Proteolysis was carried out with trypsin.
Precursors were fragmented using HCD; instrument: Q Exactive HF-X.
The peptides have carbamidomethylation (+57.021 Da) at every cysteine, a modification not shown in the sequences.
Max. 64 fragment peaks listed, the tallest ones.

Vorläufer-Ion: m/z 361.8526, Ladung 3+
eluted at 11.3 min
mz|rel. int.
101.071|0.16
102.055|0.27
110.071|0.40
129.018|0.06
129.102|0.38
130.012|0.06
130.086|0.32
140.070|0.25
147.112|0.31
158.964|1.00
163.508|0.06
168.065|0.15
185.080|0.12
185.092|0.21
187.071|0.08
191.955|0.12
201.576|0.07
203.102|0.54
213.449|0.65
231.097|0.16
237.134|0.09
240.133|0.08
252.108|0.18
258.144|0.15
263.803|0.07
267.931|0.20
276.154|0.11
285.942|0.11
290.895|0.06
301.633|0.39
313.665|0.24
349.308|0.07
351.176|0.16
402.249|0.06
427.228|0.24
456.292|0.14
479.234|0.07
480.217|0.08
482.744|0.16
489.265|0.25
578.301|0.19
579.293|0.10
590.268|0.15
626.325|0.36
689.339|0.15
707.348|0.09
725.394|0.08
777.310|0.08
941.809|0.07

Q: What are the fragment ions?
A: imm. E (102.06), imm. H (110.07), y1-H2O (129.10), y1-NH3 (130.09), y1 (147.11), a2 (203.10), b2 (231.10), y2-H2O (258.14), y2 (276.15), y5++ (313.67), internal-VHN (351.18), y8++ (427.23), internal-HNVE (480.22), y9-H2O++ (482.74), y4 (489.27), y5 (626.33), y6 (725.39)

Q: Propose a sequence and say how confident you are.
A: TEGAVHNVEK
P(correct): 0.99
Other contenders: none

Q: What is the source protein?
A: coagulation factor Xa (f10.L, Q6PAG2), residues 289 to 298.

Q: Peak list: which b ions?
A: b2.